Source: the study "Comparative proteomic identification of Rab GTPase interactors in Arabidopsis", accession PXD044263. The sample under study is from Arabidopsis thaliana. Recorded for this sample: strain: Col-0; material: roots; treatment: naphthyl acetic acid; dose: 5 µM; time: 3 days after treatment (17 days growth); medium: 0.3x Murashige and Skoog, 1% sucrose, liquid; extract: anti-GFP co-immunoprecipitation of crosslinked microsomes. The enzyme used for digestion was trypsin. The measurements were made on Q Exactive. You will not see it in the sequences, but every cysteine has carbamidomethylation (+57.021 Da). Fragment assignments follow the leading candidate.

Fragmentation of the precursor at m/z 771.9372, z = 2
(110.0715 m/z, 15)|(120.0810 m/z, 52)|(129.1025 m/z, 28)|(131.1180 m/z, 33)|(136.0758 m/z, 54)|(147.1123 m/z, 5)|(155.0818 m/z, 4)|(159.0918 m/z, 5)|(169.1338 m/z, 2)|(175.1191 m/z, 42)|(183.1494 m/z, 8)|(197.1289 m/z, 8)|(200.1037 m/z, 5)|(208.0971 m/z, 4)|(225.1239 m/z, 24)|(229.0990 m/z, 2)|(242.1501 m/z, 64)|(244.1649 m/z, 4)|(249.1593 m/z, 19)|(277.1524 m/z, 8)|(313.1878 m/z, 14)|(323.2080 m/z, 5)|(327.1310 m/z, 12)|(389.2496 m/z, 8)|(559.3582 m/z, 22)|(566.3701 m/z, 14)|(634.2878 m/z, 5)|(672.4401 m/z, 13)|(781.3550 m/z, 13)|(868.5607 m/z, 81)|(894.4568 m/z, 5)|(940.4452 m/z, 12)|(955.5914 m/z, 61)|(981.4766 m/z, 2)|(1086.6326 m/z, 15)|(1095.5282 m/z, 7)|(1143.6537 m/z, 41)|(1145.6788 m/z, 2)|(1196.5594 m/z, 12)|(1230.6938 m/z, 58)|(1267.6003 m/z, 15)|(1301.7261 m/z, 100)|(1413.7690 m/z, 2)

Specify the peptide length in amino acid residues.
Residue count: 15.

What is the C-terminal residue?
It is arginine (R).

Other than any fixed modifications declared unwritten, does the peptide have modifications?
No, none.

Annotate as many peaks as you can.
175.1191 is y1, 389.2496 is y3, 559.3582 is y5, 672.4401 is y6, 868.5607 is y8, 955.5914 is y9, 1086.6326 is y10, 1143.6537 is y11, 1230.6938 is y12, 1301.7261 is y13, 242.1501 is b2, 313.1878 is b3, 225.1239 is b2-NH3, 169.1338 is internal PV-CO, 197.1289 is internal PV, 200.1037 is internal QA

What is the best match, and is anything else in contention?
- IQASGMSPVIGILTR - very strong, 99%

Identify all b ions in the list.
b2 and b3.

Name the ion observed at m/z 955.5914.
The ion y9 gives the peak at m/z 955.5914; it corresponds to the last 9 residues (SPVIGILTR), charge 1+.